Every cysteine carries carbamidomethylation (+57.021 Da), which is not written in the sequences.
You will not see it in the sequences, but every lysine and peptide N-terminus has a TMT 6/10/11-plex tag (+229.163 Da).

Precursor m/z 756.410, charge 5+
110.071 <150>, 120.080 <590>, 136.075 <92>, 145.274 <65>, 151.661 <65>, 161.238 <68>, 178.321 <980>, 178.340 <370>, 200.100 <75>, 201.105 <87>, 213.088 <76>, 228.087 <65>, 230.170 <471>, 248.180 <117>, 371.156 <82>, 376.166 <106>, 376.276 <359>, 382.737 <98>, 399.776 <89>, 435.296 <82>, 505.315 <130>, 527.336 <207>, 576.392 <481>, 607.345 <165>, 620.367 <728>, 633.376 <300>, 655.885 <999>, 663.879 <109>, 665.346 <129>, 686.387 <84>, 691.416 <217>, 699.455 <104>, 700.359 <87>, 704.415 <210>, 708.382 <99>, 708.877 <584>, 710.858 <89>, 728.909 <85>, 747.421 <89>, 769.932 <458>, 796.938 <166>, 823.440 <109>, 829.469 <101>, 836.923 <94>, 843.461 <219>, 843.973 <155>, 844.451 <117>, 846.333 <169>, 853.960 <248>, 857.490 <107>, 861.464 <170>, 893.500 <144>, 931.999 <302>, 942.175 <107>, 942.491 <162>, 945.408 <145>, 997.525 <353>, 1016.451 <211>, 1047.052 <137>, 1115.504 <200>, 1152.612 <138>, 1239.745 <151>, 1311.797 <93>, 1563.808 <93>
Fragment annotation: y1 (376.28), y3 (576.39), y4 (691.42), y7^2+ (663.88), y9^2+ (796.94), y10^2+ (853.96), y12^2+ (932.00), y13^2+ (997.53), y13^3+ (665.35), y14^2+ (1047.05), y17^3+ (823.44), b5^2+ (399.78), b6^2+ (435.30), b8^2+ (527.34), b10 (1239.75), b10^2+ (620.37), b11^2+ (655.89), b12^2+ (704.42), b13^2+ (769.93), b14^2+ (843.46), int(PSAD) (371.16), int(PMF) (376.17), imm. H (110.07), imm. F (120.08), imm. Y (136.08), tag ion (230.17)
Likeliest peptide: RVIISAPSADAPMFVMGVNHEKYDN(deam)SLK, 99%
PTMs: deamidation on N25
Elemental formula: C160[13C]12H276N39[15N]3O48S2
Share of listed intensity explained: 54%
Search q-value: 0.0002
Protein's organism: Homo sapiens
Neutral mass: 3777.014 Da
Stretches of unproven order: R1-S5, P7-S8, A9-D10, G17-V18, H20-E21, K22-D24, S26-L27

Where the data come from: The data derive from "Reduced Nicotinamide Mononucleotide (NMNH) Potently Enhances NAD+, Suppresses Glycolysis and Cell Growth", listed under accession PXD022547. Sample species: Homo sapiens. Protein digestion was performed with trypsin. Peptides were fragmented with HCD and the spectra were recorded on Orbitrap Fusion Lumos.